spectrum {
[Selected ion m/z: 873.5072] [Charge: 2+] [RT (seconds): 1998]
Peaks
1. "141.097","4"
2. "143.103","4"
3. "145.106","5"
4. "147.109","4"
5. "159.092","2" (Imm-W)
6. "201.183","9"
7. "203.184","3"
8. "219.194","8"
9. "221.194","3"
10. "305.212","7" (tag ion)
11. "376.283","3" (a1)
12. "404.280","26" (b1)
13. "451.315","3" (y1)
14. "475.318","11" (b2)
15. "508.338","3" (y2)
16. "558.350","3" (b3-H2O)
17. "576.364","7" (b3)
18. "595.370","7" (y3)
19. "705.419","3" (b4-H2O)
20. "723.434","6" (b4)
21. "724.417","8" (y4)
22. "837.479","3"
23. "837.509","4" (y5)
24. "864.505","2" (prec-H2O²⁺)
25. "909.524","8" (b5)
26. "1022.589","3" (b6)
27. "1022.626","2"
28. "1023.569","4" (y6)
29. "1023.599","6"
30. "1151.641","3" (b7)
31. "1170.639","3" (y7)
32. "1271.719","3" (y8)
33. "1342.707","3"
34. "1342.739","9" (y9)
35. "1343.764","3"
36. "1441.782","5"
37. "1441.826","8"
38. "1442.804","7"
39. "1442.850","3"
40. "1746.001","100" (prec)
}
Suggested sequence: (+304.21)-VATFWIESGK(+304.21) [0.99]
Formula: C68[13C]14H128N18[15N]2O21
Theoretical neutral mass: 1744.9973 Da
Error: +1.4 ppm
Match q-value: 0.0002
Neutral mass: 1745.000 Da
Order taken from the database: none

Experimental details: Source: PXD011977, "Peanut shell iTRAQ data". The sample material stems from Arachis hypogaea. Recorded for this sample: run type: fraction series; material: shell; extract: high-pH reversed-phase peptide fraction; itraq channels: mixed treatment conditions. Digestion enzyme: trypsin. Instrument: TripleTOF 5600.